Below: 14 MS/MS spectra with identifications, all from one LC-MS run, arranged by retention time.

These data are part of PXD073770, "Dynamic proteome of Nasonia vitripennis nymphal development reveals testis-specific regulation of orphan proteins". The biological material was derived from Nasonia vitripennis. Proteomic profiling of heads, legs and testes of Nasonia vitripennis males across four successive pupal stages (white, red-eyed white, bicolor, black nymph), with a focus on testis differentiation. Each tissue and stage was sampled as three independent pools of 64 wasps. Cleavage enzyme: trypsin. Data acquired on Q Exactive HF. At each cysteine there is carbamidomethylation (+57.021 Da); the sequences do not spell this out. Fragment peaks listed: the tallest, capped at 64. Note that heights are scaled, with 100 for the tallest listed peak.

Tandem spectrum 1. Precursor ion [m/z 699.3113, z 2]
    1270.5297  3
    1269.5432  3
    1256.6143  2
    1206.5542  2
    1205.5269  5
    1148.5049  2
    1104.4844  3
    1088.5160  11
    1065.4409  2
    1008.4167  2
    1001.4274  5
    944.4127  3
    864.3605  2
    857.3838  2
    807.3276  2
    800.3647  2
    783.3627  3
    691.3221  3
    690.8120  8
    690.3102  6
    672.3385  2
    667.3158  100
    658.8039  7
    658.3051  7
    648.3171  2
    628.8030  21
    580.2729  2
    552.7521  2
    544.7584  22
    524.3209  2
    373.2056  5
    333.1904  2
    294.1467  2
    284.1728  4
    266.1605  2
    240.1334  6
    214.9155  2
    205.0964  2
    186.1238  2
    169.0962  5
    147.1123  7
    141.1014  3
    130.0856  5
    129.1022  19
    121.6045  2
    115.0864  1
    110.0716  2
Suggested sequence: KGFGSGGGGGGGGGGGM(+15.99)K
Confidence: 0.90
Could also be: none found
Chemical formula: C55H88N20O21S
Order taken from the database: S5-G6
Assigned peaks:
mz,ion
667.3158,parent-CH4SO++
129.1022,y(1)-H2O
690.8120,parent-NH3++
147.1123,y(1)
690.3102,parent-H2O++
130.0856,y(1)-NH3
1205.5269,y(17)-CH4SO
169.0962,b(2)-NH3
1104.4844,b(16)
944.4127,y(14)-CH4SO
1269.5432,y(17)
1008.4167,y(14)
1065.4409,y(15)
800.3647,y(12)-CH4SO
1148.5049,y(16)-CH4SO
857.3838,y(13)-CH4SO
186.1238,b(2)
333.1904,b(3)
807.3276,y(11)
552.7521,b(16)++
648.3171,b(8)
864.3605,y(12)
294.1467,y(2)

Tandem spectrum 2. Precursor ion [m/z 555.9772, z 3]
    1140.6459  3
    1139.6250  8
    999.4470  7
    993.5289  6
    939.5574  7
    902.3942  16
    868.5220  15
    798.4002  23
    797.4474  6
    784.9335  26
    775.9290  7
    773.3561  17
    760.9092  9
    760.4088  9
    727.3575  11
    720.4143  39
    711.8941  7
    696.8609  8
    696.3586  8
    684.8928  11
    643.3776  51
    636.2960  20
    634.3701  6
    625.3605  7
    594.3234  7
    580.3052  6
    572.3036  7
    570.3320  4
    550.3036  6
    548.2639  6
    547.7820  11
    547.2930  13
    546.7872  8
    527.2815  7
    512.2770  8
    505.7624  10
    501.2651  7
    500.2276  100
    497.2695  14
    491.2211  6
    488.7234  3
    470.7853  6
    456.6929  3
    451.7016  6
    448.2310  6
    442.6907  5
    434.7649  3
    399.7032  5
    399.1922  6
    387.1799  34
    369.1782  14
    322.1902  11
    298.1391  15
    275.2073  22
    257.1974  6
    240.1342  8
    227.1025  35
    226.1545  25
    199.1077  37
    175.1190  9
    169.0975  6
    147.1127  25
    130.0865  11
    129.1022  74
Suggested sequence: PEATKAEAPKPAAEKK
Confidence: 0.99
Could also be: none found
Chemical formula: C73H124N20O24
Order taken from the database: A6-E7, P11-E14
Assigned peaks:
mz,ion
129.1022,y(1)-H2O
643.3776,y(6)
720.4143,y(14)++
199.1077,a(2)
227.1025,b(2)
784.9335,y(15)++
147.1127,y(1)
226.1545,int(PK)
798.4002,b(8)
275.2073,y(2)
868.5220,y(8)
298.1391,b(3)
497.2695,int(PAAEK)
369.1782,int(AEAP)
130.0865,y(1)-NH3
322.1902,y(6)++
727.3575,b(7)
684.8928,y(13)++
760.9092,b(15)++ isotope
760.4088,b(15)++
512.2770,b(10)++
696.8609,b(14)++ isotope
240.1342,int(PAA)
696.3586,b(14)++
939.5574,y(9)
711.8941,y(14)-NH3++
775.9290,y(15)-H2O++
625.3605,y(6)-H2O
527.2815,b(5)
594.3234,int(PKPAAE)
634.3701,y(12)++
257.1974,y(2)-H2O
399.1922,b(4)
448.2310,b(9)++
550.3036,parent-NH3+++
169.0975,int(AP)
580.3052,b(6)-H2O
399.7032,b(8)++
434.7649,y(8)++
Likely also present: IPEHGESTSR, 2+, precursor 556.77. Ions: y(1) 175.1190, y(6) 636.2960, y(7) 773.3561, y(8) 902.3942, y(9) 999.4470

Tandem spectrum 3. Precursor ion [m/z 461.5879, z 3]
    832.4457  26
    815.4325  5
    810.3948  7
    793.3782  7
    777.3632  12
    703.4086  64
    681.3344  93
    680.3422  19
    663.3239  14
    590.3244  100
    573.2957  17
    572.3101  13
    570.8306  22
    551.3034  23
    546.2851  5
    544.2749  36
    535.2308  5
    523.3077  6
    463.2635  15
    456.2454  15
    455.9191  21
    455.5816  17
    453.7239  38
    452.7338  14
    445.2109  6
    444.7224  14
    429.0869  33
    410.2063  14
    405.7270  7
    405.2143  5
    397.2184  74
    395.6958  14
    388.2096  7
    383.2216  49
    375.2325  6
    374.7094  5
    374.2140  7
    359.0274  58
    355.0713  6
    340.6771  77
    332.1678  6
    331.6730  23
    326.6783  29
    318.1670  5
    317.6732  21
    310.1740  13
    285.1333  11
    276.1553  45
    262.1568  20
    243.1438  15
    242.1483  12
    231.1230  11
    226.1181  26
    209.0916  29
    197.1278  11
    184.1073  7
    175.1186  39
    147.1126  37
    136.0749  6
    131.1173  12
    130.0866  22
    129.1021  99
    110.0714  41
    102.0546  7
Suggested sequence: RKEHELQSTVR
Confidence: 0.99
Could also be: none found
Chemical formula: C57H99N21O19
Order taken from the database: R1-H4, Q7-S8, T9-V10
Assigned peaks:
mz,ion
590.3244,y(5)
340.6771,b(5)++
397.2184,b(6)++
703.4086,y(6)
276.1553,b(4)++
110.0714,immonium H
175.1186,y(1)
832.4457,y(7)
331.6730,b(5)-H2O++
551.3034,b(4)
455.9191,parent-H2O+++ isotope
680.3422,b(5)
455.5816,parent-H2O+++
573.2957,y(5)-NH3
452.7338,b(7)-NH3++
663.3239,b(5)-NH3
572.3101,y(5)-H2O
242.1483,int(LQ)
102.0546,immonium E
388.2096,b(6)-H2O++
375.2325,y(3)
523.3077,a(4)
546.2851,b(9)-H2O++

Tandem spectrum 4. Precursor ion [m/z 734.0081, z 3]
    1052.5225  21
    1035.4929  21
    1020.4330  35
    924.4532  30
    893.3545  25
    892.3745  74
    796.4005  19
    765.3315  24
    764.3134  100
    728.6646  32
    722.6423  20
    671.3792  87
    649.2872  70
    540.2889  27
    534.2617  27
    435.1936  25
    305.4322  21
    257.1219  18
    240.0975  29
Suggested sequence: RYDVDDQQQQQQQHQQK
Confidence: 0.99
Could also be: none found
Chemical formula: C89H138N32O34
Order taken from the database: R1-D3, H14-K17
Assigned peaks:
mz,ion
764.3134,b(6)
892.3745,b(7)
649.2872,b(5)
1020.4330,b(8)
924.4532,y(7)
540.2889,y(4)
534.2617,b(4)
435.1936,b(3)
1052.5225,y(8)
1035.4929,y(8)-NH3
796.4005,y(6)
257.1219,int(QQ)

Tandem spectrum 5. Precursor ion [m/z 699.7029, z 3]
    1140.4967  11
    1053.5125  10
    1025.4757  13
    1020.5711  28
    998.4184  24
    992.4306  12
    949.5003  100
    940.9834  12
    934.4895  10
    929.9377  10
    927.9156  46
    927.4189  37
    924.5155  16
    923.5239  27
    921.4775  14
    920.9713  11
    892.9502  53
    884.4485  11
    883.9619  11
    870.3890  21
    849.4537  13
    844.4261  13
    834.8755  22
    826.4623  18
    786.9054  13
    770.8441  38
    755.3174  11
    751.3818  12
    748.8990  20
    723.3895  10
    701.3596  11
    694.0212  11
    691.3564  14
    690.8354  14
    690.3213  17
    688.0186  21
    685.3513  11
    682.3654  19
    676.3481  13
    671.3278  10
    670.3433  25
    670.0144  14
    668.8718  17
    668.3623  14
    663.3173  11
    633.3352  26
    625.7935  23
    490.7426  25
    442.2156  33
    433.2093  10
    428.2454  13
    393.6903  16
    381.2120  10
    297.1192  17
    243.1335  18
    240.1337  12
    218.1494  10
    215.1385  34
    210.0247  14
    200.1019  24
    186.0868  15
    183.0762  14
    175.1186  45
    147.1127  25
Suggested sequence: SAATSDRPPPPPPPPLPSSTK
Confidence: 0.90
Could also be: none found
Chemical formula: C93H149N25O30
Order taken from the database: S1-A3, T4-P8, P14-T20
Assigned peaks:
mz,ion
442.2156,b(9)++
1020.5711,y(10)
923.5239,y(9)
147.1127,y(1)
490.7426,b(10)++
826.4623,y(8)
393.6903,b(8)++
694.0212,parent-NH3+++
934.4895,y(18)++
433.2093,b(9)-H2O++

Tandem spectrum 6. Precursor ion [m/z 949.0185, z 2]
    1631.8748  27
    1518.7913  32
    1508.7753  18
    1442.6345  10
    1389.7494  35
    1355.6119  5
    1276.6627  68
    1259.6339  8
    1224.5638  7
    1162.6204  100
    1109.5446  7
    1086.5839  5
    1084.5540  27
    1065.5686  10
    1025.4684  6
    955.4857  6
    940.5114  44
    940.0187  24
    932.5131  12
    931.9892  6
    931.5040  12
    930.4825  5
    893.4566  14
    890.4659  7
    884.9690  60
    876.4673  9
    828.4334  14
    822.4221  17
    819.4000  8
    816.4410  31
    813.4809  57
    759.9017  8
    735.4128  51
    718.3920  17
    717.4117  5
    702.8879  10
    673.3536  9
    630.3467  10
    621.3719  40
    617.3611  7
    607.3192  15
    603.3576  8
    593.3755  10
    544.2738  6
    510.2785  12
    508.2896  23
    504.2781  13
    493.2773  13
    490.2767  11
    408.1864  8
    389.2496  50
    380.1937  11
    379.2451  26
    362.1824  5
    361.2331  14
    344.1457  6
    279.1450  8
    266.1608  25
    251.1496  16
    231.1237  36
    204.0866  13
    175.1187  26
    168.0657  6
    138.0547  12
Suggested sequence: KHLEINPDHPVIDTLR
Confidence: 0.99
Could also be: none found
Chemical formula: C84H137N25O25
Order taken from the database: D8-H9, P10-V11, T14-L15
Assigned peaks:
mz,ion
1162.6204,y(10)
1276.6627,y(11)
884.9690,y(15)++
813.4809,y(7)
735.4128,b(6)
389.2496,y(3)
940.5114,parent-NH3++
621.3719,b(5)
1389.7494,y(12)
1518.7913,y(13)
816.4410,y(14)++
1084.5540,b(9)
1631.8748,y(14)
379.2451,b(3)
175.1187,y(1)
266.1608,b(2)
940.0187,parent-H2O++
508.2896,b(4)
1508.7753,b(13)
718.3920,b(6)-NH3
251.1496,int(HL)
361.2331,b(3)-H2O
504.2781,y(4)
493.2773,int(HLEI)
380.1937,int(HLE)
490.2767,b(4)-H2O
1065.5686,y(9)
593.3755,a(5)
759.9017,y(13)++
603.3576,b(5)-H2O
1259.6339,y(11)-NH3
617.3611,y(5)
362.1824,int(HLE-H2O)

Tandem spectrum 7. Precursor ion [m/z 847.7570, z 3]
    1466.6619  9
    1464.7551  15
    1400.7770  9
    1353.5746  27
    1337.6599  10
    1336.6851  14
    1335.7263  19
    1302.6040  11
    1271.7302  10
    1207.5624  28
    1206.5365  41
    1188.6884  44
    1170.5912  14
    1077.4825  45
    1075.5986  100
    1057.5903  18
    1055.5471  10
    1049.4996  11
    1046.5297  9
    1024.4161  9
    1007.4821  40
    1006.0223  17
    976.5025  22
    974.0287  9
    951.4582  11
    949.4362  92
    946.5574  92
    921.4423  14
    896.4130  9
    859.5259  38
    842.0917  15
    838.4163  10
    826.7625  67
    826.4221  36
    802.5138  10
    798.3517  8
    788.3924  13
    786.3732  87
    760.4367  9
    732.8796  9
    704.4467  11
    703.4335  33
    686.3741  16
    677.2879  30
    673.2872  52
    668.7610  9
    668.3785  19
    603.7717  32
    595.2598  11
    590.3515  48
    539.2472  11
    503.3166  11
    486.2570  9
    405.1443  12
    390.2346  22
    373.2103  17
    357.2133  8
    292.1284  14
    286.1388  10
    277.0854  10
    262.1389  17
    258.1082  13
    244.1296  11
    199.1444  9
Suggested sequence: TREGNDLYQEM(+15.99)IESGVISLKDK
Confidence: 0.99
Could also be: none found
Chemical formula: C107H177N29O40S
Order taken from the database: T1-D6, D21-K22
Assigned peaks:
mz,ion
1075.5986,y(10)
949.4362,b(8)
946.5574,y(9)
786.3732,b(7)
826.7625,parent-CH4SO+++ isotope
673.2872,b(6)
590.3515,y(5)
1077.4825,b(9)
1188.6884,y(11)
1206.5365,b(10)
859.5259,y(8)
826.4221,parent-CH4SO+++
703.4335,y(6)
603.7717,b(10)++
677.2879,b(11)++
1353.5746,b(11)
390.2346,y(3)
1335.7263,y(12)
1057.5903,y(10)-H2O
373.2103,y(3)-NH3
262.1389,y(2)
842.0917,parent-NH3+++
1464.7551,y(13)
921.4423,a(8)
292.1284,int(YQ)
258.1082,int(QE)
788.3924,y(14)-NH3++
405.1443,int(QEM(+15.99))
244.1296,y(2)-H2O
503.3166,y(4)
539.2472,b(9)++
1049.4996,a(9)
595.2598,b(10)-NH3++
277.0854,int(EM(+15.99))
802.5138,y(7)
732.8796,y(13)++
1466.6619,b(12)
798.3517,b(13)++
357.2133,int(LKD)

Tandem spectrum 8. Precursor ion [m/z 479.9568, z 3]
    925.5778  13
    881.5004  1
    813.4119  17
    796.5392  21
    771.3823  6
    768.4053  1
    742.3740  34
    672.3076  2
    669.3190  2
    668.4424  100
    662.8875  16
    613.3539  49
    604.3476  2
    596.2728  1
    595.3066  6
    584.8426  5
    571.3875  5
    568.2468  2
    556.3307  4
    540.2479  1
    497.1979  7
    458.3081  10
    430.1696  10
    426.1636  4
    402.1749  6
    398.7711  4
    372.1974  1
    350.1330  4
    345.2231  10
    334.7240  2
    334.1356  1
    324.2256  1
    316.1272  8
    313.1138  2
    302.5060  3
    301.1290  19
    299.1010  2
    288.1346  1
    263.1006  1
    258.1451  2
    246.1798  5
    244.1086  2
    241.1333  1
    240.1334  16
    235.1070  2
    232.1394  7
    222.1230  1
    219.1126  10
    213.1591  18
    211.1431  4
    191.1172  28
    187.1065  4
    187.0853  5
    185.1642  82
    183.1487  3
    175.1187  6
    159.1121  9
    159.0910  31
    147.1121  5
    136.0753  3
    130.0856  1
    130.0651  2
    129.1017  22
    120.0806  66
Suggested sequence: LVGGWEKPIIIGR
Confidence: 0.99
Could also be: none found
Chemical formula: C68H112N18O16
Order taken from the database: none
Assigned peaks:
mz,ion
668.4424,y(6)
185.1642,a(2)
613.3539,y(11)++
159.0910,immonium W
796.5392,y(7)
301.1290,int(GGW)
213.1591,b(2)
240.1334,int(EK-H2O)
662.8875,y(12)++
925.5778,y(8)
345.2231,y(3)
458.3081,y(4)
430.1696,int(GGWE)
316.1272,int(WE)
232.1394,y(2)
175.1187,y(1)
584.8426,y(10)++
571.3875,y(5)
398.7711,y(7)++
211.1431,int(PI)
556.3307,y(9)++
183.1487,int(PI-CO)
334.7240,y(6)++
258.1451,int(EK)
604.3476,y(11)-H2O++
244.1086,int(GW)
288.1346,int(WE-CO)
324.2256,int(PII)

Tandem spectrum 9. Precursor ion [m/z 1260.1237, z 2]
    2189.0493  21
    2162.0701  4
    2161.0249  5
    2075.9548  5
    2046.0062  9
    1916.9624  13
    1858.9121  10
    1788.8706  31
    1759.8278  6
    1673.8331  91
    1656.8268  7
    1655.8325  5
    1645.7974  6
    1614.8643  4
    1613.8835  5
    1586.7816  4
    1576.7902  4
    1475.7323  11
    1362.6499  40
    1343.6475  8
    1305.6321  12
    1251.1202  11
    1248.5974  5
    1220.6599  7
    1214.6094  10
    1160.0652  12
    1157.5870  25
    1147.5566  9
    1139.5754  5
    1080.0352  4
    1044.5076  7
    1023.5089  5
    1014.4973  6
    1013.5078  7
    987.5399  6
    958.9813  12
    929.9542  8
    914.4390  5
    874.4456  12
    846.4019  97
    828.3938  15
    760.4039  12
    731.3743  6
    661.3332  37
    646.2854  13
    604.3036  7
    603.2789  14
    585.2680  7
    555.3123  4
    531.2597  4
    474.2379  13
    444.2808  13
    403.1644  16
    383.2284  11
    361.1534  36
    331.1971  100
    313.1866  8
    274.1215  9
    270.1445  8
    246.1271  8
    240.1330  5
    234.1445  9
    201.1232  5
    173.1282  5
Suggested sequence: TVCIEKDPTLGGTCLNVGCIPSK
Confidence: 0.99
Could also be: none found
Chemical formula: C105H179N29O36S3
Order taken from the database: T1-V2, S22-K23
Assigned peaks:
mz,ion
331.1971,y(3)
846.4019,b(7)
1673.8331,y(16)
1362.6499,y(13)
661.3332,y(6)
361.1534,b(3)
1788.8706,y(17)
1157.5870,b(10)
2189.0493,b(20)
403.1644,int(CIE)
828.3938,b(7)-H2O
603.2789,b(5)
474.2379,b(4)
444.2808,y(4)
1916.9624,y(18)
1305.6321,y(12)
1160.0652,y(21)++
874.4456,y(8)
760.4039,y(7)
958.9813,y(18)++
1475.7323,y(14)
1251.1202,parent-H2O++
1214.6094,b(11)
1858.9121,b(17)
1147.5566,y(10)
234.1445,y(2)
2046.0062,y(19)
274.1215,int(CI)
246.1271,int(CI-CO)
313.1866,y(3)-H2O
929.9542,b(17)++
585.2680,b(5)-H2O
604.3036,y(5)
1044.5076,b(9)
1656.8268,y(16)-NH3
1759.8278,b(16)
1645.7974,b(15)
1014.4973,y(19)-H2O++
731.3743,b(6)
987.5399,y(9)
201.1232,b(2)
1139.5754,b(10)-H2O
173.1282,a(2)
1248.5974,y(11)
2075.9548,b(19)
1655.8325,y(16)-H2O
1023.5089,y(19)++
531.2597,int(CIEK)
1080.0352,y(20)++
1576.7902,y(15)

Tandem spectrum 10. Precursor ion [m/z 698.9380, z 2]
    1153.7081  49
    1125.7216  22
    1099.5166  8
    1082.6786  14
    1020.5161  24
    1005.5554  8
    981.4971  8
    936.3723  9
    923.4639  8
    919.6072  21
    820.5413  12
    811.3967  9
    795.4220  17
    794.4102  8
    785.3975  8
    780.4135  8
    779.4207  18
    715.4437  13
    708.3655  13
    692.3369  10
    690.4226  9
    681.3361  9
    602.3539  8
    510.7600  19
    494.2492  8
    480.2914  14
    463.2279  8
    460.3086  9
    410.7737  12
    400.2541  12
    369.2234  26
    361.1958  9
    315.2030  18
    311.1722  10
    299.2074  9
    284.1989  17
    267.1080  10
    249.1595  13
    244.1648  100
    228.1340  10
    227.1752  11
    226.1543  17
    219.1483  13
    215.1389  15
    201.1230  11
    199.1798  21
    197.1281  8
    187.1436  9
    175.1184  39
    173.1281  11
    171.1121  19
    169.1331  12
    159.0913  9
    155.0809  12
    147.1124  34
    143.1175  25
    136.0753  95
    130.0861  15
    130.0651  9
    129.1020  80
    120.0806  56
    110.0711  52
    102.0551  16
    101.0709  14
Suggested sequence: RPLVLQLVYAPK
Confidence: 0.99
Could also be: none found
Chemical formula: C67H113N17O15
Order taken from the database: R1-Q6
Assigned peaks:
mz,ion
244.1648,y(2)
136.0753,immonium Y
129.1020,y(1)-H2O
1153.7081,b(10)
147.1124,y(1)
1125.7216,a(10)
919.6072,b(8)
315.2030,y(3)
226.1543,y(2)-H2O
130.0861,y(1)-NH3
101.0709,immonium Q
1082.6786,b(9)
410.7737,b(7)++
820.5413,b(7)
460.3086,b(8)++
690.4226,y(6)

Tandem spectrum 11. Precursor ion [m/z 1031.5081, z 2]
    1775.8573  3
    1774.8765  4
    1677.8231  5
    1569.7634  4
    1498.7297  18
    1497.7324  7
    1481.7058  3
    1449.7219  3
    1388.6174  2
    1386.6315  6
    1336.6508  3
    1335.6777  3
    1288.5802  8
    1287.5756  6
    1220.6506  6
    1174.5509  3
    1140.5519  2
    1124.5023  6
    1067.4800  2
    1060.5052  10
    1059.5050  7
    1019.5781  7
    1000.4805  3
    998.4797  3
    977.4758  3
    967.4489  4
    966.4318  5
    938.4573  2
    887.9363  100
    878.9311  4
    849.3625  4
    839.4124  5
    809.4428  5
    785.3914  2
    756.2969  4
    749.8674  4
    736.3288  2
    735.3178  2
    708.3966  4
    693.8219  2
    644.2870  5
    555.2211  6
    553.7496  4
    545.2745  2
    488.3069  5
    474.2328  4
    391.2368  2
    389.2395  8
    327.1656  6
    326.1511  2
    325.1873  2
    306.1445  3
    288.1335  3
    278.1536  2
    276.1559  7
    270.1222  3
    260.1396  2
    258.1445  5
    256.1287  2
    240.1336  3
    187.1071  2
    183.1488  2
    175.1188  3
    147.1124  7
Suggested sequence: WTPPMNDGGSPITGYVIEK
Confidence: 0.90
Could also be: none found
Chemical formula: C93H140N22O29S
Order taken from the database: P4-M5, G8-S10, P11-I12, G14-Y15
Assigned peaks:
mz,ion
887.9363,y(17)++
389.2395,y(3)
276.1559,y(2)
1019.5781,y(9)
147.1124,y(1)
1220.6506,y(12)
555.2211,int(PPMND)
258.1445,y(2)-H2O
809.4428,y(7)
488.3069,y(4)
1677.8231,y(16)
839.4124,y(16)++
1774.8765,y(17)
878.9311,y(17)-H2O++
708.3966,y(6)
270.1222,b(2)-H2O
1449.7219,y(14)
288.1335,b(2)
1335.6777,y(13)
260.1396,a(2)
938.4573,y(18)++
326.1511,int(PPM)

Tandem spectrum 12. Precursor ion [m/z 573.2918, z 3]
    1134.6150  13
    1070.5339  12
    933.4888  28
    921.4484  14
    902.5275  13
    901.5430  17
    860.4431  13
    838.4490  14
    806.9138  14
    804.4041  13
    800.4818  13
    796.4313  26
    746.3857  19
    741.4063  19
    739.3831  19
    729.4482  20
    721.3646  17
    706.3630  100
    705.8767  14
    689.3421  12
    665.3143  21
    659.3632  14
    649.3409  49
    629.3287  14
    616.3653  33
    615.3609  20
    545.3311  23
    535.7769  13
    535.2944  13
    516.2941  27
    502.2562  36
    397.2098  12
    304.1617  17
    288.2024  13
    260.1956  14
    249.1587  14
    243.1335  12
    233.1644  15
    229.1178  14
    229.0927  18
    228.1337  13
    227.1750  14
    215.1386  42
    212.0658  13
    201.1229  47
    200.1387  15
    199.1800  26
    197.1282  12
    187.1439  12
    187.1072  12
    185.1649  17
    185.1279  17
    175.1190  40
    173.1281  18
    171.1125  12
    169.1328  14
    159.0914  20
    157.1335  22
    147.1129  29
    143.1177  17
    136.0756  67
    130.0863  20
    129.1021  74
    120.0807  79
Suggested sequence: NNSELLNNLGNFVNR
Confidence: 0.90
Could also be: none found
Chemical formula: C72H116N24O25
Order taken from the database: S3-N7, N8-L9, F12-N14
Assigned peaks:
mz,ion
706.3630,y(6)
120.0807,immonium F
649.3409,y(5)
175.1190,y(1)
933.4888,y(8)
229.0927,b(2)
212.0658,b(2)-NH3
535.2944,y(4)
689.3421,y(6)-NH3

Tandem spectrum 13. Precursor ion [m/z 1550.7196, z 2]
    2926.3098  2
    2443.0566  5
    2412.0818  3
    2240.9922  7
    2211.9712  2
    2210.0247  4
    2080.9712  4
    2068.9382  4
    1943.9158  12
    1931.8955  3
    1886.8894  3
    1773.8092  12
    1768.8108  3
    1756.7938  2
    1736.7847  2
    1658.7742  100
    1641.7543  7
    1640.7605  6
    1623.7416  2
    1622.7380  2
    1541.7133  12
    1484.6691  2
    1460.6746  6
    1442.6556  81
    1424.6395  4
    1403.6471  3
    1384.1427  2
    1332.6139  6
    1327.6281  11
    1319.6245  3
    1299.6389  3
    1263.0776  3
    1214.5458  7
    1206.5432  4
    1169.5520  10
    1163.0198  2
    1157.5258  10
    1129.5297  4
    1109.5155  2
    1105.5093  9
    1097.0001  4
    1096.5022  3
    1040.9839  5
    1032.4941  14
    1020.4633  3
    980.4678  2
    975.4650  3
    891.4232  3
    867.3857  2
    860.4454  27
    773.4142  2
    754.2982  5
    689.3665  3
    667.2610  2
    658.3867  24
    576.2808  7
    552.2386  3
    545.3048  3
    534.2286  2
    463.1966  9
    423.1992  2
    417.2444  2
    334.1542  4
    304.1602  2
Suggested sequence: FWEIISDEHGIDPTGAYHGDSDLQLER
Confidence: 0.99
Could also be: none found
Chemical formula: C137H198N36O47
Order taken from the database: F1-W2, P13-T14
Assigned peaks:
mz,ion
1658.7742,y(15)
1442.6556,b(12)
860.4454,y(7)
658.3867,y(5)
1032.4941,y(9)
1943.9158,y(18)
1541.7133,parent-H2O++
1773.8092,y(16)
1327.6281,b(11)
1157.5258,b(9)
1169.5520,y(10)
463.1966,b(3)
1105.5093,y(20)++
2240.9922,b(20)
1214.5458,b(10)
576.2808,b(4)
1641.7543,y(15)-NH3
1460.6746,y(13)
1332.6139,y(11)
1640.7605,b(14)
2443.0566,b(22)
1040.9839,y(19)++
2068.9382,b(18)
1097.0001,y(20)-NH3++
1424.6395,b(12)-H2O
2080.9712,y(19)
334.1542,b(2)
1206.5432,y(22)++
1129.5297,a(9)
2210.0247,y(20)
1319.6245,y(24)++
2412.0818,y(22)
1931.8955,b(17)
1096.5022,y(20)-H2O++
1020.4633,b(8)
1768.8108,b(16)
689.3665,b(5)
891.4232,b(7)
1299.6389,a(11)
1263.0776,y(23)++
545.3048,y(4)
1886.8894,y(17)
1403.6471,y(12)
975.4650,y(8)
1384.1427,y(25)++
417.2444,y(3)
423.1992,int(HGID)
1623.7416,b(14)-H2O isotope
773.4142,y(6)
1622.7380,b(14)-H2O
2926.3098,b(26)
1163.0198,y(21)++
304.1602,y(2)

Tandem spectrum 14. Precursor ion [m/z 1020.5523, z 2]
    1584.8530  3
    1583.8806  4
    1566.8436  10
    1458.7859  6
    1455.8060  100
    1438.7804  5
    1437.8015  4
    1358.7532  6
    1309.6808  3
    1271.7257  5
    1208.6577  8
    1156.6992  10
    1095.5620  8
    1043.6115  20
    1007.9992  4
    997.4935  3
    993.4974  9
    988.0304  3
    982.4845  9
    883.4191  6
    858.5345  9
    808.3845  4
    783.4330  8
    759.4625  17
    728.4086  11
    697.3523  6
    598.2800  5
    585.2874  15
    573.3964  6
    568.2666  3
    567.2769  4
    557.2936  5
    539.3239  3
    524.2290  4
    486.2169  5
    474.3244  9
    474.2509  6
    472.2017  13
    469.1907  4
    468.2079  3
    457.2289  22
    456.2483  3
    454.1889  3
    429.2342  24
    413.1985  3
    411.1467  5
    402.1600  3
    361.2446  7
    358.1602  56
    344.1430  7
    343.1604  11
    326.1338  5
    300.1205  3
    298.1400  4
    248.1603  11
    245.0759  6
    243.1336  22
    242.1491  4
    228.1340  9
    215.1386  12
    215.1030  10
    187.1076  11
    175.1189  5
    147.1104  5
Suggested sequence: IEDVQPSDLGQVGEVLITK
Confidence: 0.90
Could also be: none found
Chemical formula: C89H150N22O32
Order taken from the database: I1-E2, G10-Q11, G13-E14
Assigned peaks:
mz,ion
1455.8060,y(14)
358.1602,b(3)
429.2342,a(4)
457.2289,b(4)
243.1336,b(2)
1043.6115,y(10)
759.4625,y(7)
585.2874,b(5)
472.2017,int(EDVQ)
215.1386,a(2)
343.1604,int(DVQ)
248.1603,y(2)
728.4086,y(14)++
187.1076,int(DV-CO)
1566.8436,y(15)-NH3
215.1030,int(DV)
1156.6992,y(11)
228.1340,int(VQ)
858.5345,y(8)
474.3244,y(4)
783.4330,y(15)-H2O++
361.2446,y(3)
344.1430,int(EDV)
245.0759,int(ED)
1358.7532,y(13)
573.3964,y(5)
1438.7804,y(14)-NH3
1271.7257,y(12)
557.2936,a(5)
147.1104,y(1)
598.2800,int(PSDLGQ)
326.1338,int(EDV-H2O)
1583.8806,y(15)
567.2769,b(5)-H2O
1437.8015,y(14)-H2O
300.1205,int(PSD)
568.2666,b(5)-NH3
997.4935,b(9)